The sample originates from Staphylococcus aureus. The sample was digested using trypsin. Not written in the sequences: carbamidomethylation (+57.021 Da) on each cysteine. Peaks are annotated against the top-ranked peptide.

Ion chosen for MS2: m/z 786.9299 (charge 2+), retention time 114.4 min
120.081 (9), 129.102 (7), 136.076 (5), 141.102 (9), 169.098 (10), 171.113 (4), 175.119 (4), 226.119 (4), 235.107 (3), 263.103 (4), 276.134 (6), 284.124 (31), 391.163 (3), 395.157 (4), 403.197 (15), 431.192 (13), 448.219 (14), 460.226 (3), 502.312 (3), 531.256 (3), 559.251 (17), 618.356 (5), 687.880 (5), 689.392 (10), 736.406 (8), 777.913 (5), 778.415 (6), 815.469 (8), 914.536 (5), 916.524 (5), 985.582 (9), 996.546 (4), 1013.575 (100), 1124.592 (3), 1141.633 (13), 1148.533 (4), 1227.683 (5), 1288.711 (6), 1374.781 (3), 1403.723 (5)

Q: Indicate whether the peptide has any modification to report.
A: No, there is none to report.

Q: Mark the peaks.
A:
| m/z | ion |
|---|---|
| 175.12 | y1 |
| 502.31 | y5 |
| 815.47 | y8 |
| 914.54 | y9 |
| 985.58 | y10 |
| 1227.68 | y12 |
| 687.88 | y13(2+) |
| 736.41 | y14(2+) |
| 460.23 | b4 |
| 171.11 | a2 |
| 777.91 | precursor-H2O(2+) |
| 778.42 | precursor-NH3(2+) |
| 120.08 | immonium F |

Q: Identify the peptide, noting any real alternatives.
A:
#1 TPFNQAVDVVKAGAR (99%)

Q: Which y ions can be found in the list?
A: y1, y5, y8, y9, y10, y12, y13 and y14.